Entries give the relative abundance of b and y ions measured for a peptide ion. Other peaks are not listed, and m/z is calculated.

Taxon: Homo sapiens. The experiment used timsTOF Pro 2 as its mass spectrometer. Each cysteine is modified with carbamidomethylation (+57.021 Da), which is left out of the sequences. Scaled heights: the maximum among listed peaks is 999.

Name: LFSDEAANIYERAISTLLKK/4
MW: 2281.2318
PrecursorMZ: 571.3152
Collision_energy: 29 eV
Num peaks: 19
261.160 465 b2
388.292 309 y3
463.219 442 b4
501.376 378 y4
579.864 580 y10++
592.261 414 b5
602.424 378 y5
661.396 612 y11++
663.298 106 b6
689.456 391 y6
717.938 999 y12++
734.336 410 b7
774.959 428 y13++
810.478 479 y14++
845.996 414 y15++
848.378 203 b8
910.517 474 y16++
968.031 437 y17++
1409.670 253 b12

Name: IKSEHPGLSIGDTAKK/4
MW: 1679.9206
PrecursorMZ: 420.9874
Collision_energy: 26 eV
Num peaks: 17
346.245 684 y3
375.201 643 b7++
431.743 650 b8++
447.293 691 y4
475.259 465 b9++
543.811 547 y11++
562.320 438 y5
619.341 486 y6
668.349 260 b13++
732.425 999 y7
749.394 479 b7
784.426 500 y15++
819.457 616 y8
932.541 630 y9
949.510 383 b9
989.563 465 y10
1086.615 472 y11

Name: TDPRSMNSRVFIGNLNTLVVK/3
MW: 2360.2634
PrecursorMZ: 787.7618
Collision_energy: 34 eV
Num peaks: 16
345.250 744 y3
458.334 729 y4
535.832 569 y10++
559.381 620 y5
609.366 452 y11++
646.314 525 b11++
673.424 153 y6
788.388 999 b14++
844.930 824 b15++
901.952 700 b16++
952.476 940 b17++
957.573 350 y9
1009.018 766 b18++
1058.552 635 b19++
1070.657 372 y10
1108.086 306 b20++

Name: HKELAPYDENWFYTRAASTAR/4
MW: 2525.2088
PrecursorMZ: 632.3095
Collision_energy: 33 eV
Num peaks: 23
266.161 324 b2
338.692 397 b6++
420.224 457 b7++
434.236 307 y4
477.738 670 b8++
498.765 568 y9++
508.288 397 b4
542.259 508 b9++
572.299 615 y10++
579.325 828 b5
599.280 790 b10++
665.339 572 y11++
692.320 683 b11++
722.360 999 y12++
732.411 837 y7
786.881 875 y13++
833.459 461 y8
839.441 337 b7
844.395 538 y14++
925.926 47 y15++
954.468 354 b8
974.453 184 y16++
975.960 423 b15++

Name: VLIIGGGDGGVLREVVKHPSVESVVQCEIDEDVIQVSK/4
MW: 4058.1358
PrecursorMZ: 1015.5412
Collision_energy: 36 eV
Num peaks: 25
234.145 968 y2
326.244 468 b3
333.213 484 y3
439.328 125 b4
459.251 193 y8++
461.272 562 y4
496.349 484 b5
573.306 645 y10++
574.356 500 y5
637.827 520 y11++
673.424 656 y6
717.843 999 y12++
781.872 640 y13++
788.451 245 y7
900.528 432 b18++
917.494 302 y8
1032.521 635 y9
1145.605 989 y10
1150.142 635 b23++
1199.676 135 b24++
1249.210 406 b25++
1274.647 349 y11
1313.240 395 b26++
1434.678 213 y12
1457.776 307 b28++

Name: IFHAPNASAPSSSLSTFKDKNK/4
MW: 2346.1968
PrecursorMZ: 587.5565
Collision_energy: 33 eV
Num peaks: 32
261.156 525 y2
261.160 324 b2
389.251 520 y3
398.219 460 b3
455.233 427 b9++
469.256 615 b4
504.278 633 y4
540.806 732 y9++
547.275 333 b11++
566.309 497 b5
584.322 492 y10++
627.838 581 y11++
632.373 506 y5
671.354 535 y12++
680.352 295 b6
719.880 919 y13++
734.365 999 b15++
751.389 314 b7
755.399 291 y14++
779.441 141 y6
798.915 52 y15++
838.421 98 b8
880.489 431 y7
891.455 113 y17++
909.458 291 b9
967.521 464 y8
975.500 263 y19++
1006.510 291 b10
1080.605 216 y9
1167.637 141 y10
1254.669 160 y11
1341.701 314 y12

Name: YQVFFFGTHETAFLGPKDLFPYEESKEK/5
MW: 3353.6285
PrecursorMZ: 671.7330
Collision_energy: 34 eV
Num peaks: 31
276.155 317 y2
292.129 377 b2
310.666 322 y5++
391.198 199 b3
404.250 194 y3
491.282 377 y4
505.245 999 y8++
538.266 224 b4
620.325 273 y5
685.334 325 b5
749.368 901 y6
756.883 123 y12++
805.409 279 y13++
833.920 134 y14++
844.909 177 b14++
873.420 161 b15++
889.424 172 b7
912.431 426 y7
963.996 248 y16++
999.515 243 y17++
1009.484 628 y8
1043.507 289 b18++
1050.038 104 y18++
1100.049 240 b19++
1114.560 298 y19++
1156.552 27 y9
1183.089 235 y20++
1262.124 175 y22++
1269.636 169 y10
1384.663 136 y11
1428.658 199 b12

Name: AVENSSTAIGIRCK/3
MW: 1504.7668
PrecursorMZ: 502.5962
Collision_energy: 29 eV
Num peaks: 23
300.155 167 b3
307.143 145 y2
373.721 129 y6++
409.239 341 y7++
459.763 223 y8++
463.245 160 y3
503.279 230 y9++
546.795 524 y10++
576.329 267 y4
603.817 533 y11++
633.350 985 y5
668.338 602 y12++
717.872 377 y13++
746.434 999 y6
760.347 127 b8
817.471 261 y7
918.519 296 y8
930.453 154 b10
1005.551 78 y9
1043.537 103 b11
1092.583 180 y10
1206.626 99 y11
1335.669 78 y12

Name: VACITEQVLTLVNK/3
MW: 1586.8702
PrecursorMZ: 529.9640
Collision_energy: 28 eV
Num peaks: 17
261.156 177 y2
331.143 366 b3
360.224 268 y3
444.228 243 b4
473.308 369 y4
545.275 348 b5
574.356 999 y5
629.374 344 y11++
674.318 427 b6
687.440 232 y6
786.508 449 y7
802.376 398 b7
901.445 195 b8
914.567 138 y8
1014.529 163 b9
1043.609 300 y9
1144.657 308 y10

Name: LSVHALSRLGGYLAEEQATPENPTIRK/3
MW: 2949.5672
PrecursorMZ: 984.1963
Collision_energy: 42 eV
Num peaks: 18
437.251 802 b4
508.288 732 b5
528.296 574 y9++
546.320 692 b11++
614.398 661 y5
627.844 559 y11++
627.851 677 b12++
728.441 244 y6
784.433 425 b15++
912.984 661 b17++
948.502 889 b18++
954.537 385 y8
987.500 692 y18++
999.026 999 b19++
1112.074 716 b21++
1169.095 480 b22++
1254.680 543 y11
1254.695 330 b12

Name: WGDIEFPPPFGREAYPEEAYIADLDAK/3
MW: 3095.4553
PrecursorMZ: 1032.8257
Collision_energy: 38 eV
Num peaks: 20
359.135 607 b3
472.219 539 b4
561.288 555 y5
601.262 413 b5
632.325 471 y6
667.827 366 y12++
748.330 429 b6
749.359 507 y13++
764.865 424 b13++
845.383 173 b7
881.915 539 b15++
908.472 324 y8
994.963 335 b17++
1039.488 194 b9
1095.002 272 b19++
1126.547 460 y20++
1175.073 999 y21++
1248.608 403 y22++
1313.129 209 y23++
1334.647 408 y12

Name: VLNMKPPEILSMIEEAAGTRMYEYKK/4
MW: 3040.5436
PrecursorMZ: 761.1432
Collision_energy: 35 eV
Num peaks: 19
275.208 638 y2
438.271 477 y3
511.789 844 b9++
568.331 999 b10++
588.298 632 y9++
623.816 464 y10++
659.335 567 y11++
723.856 986 y12++
788.377 271 y13++
844.919 709 y14++
861.417 264 y6
909.486 277 b8
910.440 819 y15++
953.956 606 y16++
1022.570 599 b9
1135.654 438 b10
1222.686 174 b11
1228.614 670 y21++
1446.705 322 y12

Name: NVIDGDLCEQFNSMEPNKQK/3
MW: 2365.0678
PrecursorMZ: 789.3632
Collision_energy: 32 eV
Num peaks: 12
214.119 431 b2
327.203 431 b3
517.309 420 y4
614.362 311 y5
727.362 525 b7
820.364 264 y13++
961.477 474 y8
962.930 315 y16++
1016.435 159 b9
1020.443 365 y17++
1075.520 229 y9
1076.985 999 y18++